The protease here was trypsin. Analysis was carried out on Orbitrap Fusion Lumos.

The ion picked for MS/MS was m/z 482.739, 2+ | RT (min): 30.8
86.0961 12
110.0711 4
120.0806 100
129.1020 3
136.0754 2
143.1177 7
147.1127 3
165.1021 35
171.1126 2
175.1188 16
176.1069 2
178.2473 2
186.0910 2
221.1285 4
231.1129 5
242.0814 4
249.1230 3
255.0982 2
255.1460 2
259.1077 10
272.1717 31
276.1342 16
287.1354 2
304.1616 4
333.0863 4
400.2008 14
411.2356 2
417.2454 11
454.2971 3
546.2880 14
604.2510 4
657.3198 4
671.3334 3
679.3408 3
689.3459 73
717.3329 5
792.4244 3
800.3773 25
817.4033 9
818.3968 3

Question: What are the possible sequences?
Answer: FQE[Methyl]ELER
Probability: 0.90
Other candidates: n/a

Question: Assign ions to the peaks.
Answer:
86.10,Imm-L/I
120.08,Imm-F
175.12,y(1)
259.11,b(2)-NH3
276.13,b(2)
287.14,y(2)-NH3
304.16,y(2)
400.20,y(6)-H2O++
417.25,y(3)
546.29,y(4)
671.33,y(5)-H2O
689.35,y(5)
800.38,y(6)-NH3
817.40,y(6)